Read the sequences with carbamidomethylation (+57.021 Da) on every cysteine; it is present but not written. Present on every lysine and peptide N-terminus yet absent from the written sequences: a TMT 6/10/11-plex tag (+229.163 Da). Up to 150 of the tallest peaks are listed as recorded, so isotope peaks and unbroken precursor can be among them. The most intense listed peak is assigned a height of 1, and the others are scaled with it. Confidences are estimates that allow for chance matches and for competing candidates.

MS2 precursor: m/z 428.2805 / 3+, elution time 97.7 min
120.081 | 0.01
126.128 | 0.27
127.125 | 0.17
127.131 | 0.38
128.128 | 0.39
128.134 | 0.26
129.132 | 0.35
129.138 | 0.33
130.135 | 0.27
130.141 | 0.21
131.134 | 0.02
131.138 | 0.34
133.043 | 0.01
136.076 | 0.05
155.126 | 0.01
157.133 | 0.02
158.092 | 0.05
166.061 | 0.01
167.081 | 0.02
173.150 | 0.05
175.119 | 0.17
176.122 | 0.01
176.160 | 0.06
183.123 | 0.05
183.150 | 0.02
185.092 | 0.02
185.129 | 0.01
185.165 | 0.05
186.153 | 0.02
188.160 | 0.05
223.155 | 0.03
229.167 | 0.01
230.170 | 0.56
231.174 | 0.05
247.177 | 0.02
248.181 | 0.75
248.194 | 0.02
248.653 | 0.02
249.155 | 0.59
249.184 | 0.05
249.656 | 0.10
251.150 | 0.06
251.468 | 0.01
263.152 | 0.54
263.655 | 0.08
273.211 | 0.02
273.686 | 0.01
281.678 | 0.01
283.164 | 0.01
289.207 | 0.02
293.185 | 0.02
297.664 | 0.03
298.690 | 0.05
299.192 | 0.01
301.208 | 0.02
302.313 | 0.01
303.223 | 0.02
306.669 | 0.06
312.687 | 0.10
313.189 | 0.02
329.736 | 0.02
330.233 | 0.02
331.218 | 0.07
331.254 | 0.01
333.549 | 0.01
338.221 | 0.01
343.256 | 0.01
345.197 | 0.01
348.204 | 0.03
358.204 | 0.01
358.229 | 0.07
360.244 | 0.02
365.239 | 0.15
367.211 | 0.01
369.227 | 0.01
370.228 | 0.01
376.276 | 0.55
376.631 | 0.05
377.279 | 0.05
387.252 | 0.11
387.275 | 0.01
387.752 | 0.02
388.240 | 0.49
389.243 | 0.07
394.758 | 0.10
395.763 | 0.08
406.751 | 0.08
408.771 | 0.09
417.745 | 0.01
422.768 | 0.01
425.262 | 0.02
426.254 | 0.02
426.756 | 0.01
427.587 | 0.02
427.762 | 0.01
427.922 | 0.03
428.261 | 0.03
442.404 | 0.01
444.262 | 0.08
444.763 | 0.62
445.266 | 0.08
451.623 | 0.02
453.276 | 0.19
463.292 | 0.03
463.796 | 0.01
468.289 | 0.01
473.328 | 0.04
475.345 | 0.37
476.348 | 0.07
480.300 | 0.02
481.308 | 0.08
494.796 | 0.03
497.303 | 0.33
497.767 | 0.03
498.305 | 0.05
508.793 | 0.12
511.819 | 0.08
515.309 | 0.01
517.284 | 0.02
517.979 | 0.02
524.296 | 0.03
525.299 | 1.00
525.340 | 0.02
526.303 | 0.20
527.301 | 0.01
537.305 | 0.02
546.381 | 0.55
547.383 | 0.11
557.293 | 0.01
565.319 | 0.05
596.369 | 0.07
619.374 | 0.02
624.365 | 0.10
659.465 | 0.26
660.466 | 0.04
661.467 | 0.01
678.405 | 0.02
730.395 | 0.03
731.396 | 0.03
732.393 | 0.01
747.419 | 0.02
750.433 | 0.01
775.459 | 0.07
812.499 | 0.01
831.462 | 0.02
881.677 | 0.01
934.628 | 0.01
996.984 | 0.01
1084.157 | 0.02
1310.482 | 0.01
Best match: TGHVIAVK
How sure: near certain, 99%
Modifications: only the fixed ones | Calculated monoisotopic mass: 1281.8175 Da | Precursor mass error: +1.7 ppm | Matched intensity: 61% | Backbone bonds with an ion: 7 of 7 | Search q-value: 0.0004 | Taxon: Homo sapiens | Neutral mass: 1281.820 Da | Order not shown by the fragments: none
Interpreted peaks:
y1 376.276
y2 475.345
y3 546.381
y4 659.465
y4 2+ 330.233
b1 331.218
b2 388.240
b3 525.299
b3 2+ 263.152
b4 624.365
b4 2+ 312.687
b5 2+ 369.227
a1 303.223
a2 360.244
a3 497.303
a4 596.369
internal-IA-CO 157.133
internal-IA 185.129
intact tag 230.170
reporter ion 126.128
reporter ion 127.125
reporter ion 127.131
reporter ion 128.128
reporter ion 128.134
reporter ion 129.132
reporter ion 129.138
reporter ion 130.135
reporter ion 130.141
reporter ion 131.134
reporter ion 131.138
intact tag iso1 231.174
b3 2+ iso1 263.655
b4 2+ iso1 313.189
y1 iso1 377.279
b2 iso1 389.243
y2 iso1 476.348
a3 iso1 498.305
b3 iso1 526.303
b3 iso2 527.301
y3 iso1 547.383
y4 iso1 660.466
y4 iso2 661.467

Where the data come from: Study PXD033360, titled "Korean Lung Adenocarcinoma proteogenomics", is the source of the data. Species sampled: Homo sapiens. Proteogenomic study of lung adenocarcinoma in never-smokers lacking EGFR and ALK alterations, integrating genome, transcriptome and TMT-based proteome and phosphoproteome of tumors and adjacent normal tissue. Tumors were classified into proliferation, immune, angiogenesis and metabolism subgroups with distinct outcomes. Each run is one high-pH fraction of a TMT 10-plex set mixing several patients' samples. Conditions of this sample: material: lung tissue; clinical group: never-smoker lung adenocarcinoma without EGFR or ALK alteration; extract: tryptic peptides, high-pH reversed-phase fraction, global proteome; fraction: 14. Peptides were produced with trypsin as the protease. Which instrument and fragmentation? Q Exactive and HCD.